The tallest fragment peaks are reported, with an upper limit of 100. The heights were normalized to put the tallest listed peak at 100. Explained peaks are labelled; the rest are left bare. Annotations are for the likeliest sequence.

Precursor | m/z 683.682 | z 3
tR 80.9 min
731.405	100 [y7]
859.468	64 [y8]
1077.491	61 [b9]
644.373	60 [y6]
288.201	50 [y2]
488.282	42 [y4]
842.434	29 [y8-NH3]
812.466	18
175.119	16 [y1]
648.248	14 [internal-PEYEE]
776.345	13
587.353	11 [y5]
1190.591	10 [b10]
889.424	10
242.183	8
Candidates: {"GMLKPEYEEIQSGVAEIR": "90%"}
Modified residues: none
Chemical formula: C89H145N23O30S
Theoretical neutral mass: 2048.0248 Da
Cleavages seen: 8 of 17
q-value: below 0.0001
Protein match: Translation initiation factor IF-2 (infB, A0AAD4A005)
Position in protein: 814-831
Observed mass: 2048.024 Da
Residues the ladder does not order: G1-E9, A15-E16

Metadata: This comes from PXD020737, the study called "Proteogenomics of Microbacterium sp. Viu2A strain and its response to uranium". Taxonomy: Microbacterium sp. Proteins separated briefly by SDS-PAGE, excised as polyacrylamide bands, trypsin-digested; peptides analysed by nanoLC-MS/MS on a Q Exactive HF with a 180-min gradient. Sample conditions: strain: Viu2A. Protein cleavage by trypsin. Acquired on Q Exactive HF.